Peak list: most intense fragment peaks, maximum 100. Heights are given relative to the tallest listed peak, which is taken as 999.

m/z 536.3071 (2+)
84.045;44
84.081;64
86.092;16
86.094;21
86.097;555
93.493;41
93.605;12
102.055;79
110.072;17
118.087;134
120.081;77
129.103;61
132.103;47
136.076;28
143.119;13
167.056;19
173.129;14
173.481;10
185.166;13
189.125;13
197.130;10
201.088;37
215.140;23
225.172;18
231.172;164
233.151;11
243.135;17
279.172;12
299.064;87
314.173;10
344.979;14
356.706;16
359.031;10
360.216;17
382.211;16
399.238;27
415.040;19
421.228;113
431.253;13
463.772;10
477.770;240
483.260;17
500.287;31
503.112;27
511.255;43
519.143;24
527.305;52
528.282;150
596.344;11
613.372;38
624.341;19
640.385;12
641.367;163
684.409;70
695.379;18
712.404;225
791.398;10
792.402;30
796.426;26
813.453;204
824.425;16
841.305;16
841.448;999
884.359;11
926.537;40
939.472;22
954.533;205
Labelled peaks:
b(7)+	841.448
immonium L/I	86.097
b(8)++	477.770
b(6)+	712.404
b(8)+	954.533
a(7)+	813.453
y(2)+	231.172
b(5)+	641.367
b(4)+	528.282
y(1)+	118.087
b(7)++	421.228
immonium E	102.055
a(6)+	684.409
precursor-H2O++	527.305
immonium E-H2O	84.045
b(4)-NH3+	511.255
a(8)+	926.537
a(5)+	613.372
internal-AE	201.088
a(4)+	500.287
b(3)+	399.238
internal-LE-CO	215.140
b(5)-NH3+	624.341
b(6)-NH3+	695.379
y(3)+	360.216
internal-LE	243.135
b(6)++	356.706
b(7)-NH3+	824.425
b(3)-NH3+	382.211
y(4)+	431.253
internal-EIA	314.173
Leading candidate: RLEEIAELV - firm
Modified residues: none | Source protein: Serine/threonine-protein phosphatase 4 regulatory subunit 3A (PPP4R3A, Q6IN85) | Protein's organism: Homo sapiens | Order not fixed by the main ion series: R1-E3

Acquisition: The sample is from Homo sapiens. Sample details: run type: fraction series; strain: SK-N-MC expressing HLA-A*02:01; material: cells; health: Ewing sarcoma; treatment: interferon gamma; dose: 100 IU/mL; time: 24 h; extract: HLA class I peptides (bb7.2 immunoprecipitation); fraction: 6. The samples were not digested with a protease. Instrument: Orbitrap Fusion (fragmentation by HCD).